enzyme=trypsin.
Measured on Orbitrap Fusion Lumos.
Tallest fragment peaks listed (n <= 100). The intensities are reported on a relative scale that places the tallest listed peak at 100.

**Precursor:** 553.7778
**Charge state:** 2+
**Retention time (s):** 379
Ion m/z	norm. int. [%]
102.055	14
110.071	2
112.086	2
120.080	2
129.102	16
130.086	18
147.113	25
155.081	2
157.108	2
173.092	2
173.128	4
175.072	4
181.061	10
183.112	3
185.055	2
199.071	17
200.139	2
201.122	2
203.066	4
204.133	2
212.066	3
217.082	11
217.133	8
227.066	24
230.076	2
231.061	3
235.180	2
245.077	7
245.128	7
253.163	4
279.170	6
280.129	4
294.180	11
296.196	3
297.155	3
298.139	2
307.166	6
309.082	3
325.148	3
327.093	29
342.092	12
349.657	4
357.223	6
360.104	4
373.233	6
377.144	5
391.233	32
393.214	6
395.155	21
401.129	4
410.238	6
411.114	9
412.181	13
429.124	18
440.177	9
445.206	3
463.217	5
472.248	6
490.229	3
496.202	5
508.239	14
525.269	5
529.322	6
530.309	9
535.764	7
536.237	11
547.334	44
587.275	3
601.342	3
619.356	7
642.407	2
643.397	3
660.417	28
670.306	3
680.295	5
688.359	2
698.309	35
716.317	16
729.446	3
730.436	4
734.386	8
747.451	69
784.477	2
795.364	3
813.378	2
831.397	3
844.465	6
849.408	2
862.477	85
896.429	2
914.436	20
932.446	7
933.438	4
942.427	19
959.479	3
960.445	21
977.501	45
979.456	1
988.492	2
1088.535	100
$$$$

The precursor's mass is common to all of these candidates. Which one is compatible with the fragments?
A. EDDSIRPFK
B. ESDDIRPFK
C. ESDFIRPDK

Candidate A: EDDSIRPFK.

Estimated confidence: secure, 99%
Peak assignments: 862.477 (y7), 747.451 (y6), 977.501 (y8), 547.334 (y4), 698.309 (b6-H2O), 391.233 (y3), 660.417 (y5), 147.113 (y1), 227.066 (b2-H2O), 960.445 (b8), 942.427 (b8-H2O), 429.124 (b4-H2O), 130.086 (y1-NH3), 716.317 (b6), 129.102 (y1-H2O), 102.055 (a1), 342.092 (b3-H2O), 294.180 (y2), 217.082 (a2), 530.309 (y4-NH3), 217.133 (int PF-CO), 245.077 (b2), 932.446 (a8), 245.128 (int PF), 844.465 (y7-H2O), 529.322 (y4-H2O), 357.223 (int SIR), 472.248 (int DSIR), 349.657 (b6-H2O++), 175.072 (int DS-CO), 360.104 (b3), 203.066 (int DS), 173.128 (int SI-CO), 795.364 (b7-H2O), 643.397 (y5-NH3), 729.446 (y6-H2O), 231.061 (int DD), 183.112 (int SI-H2O), 112.086 (imm R-NH3), 813.378 (b7), 120.080 (imm F), 185.055 (int DS-H2O), 201.122 (int SI)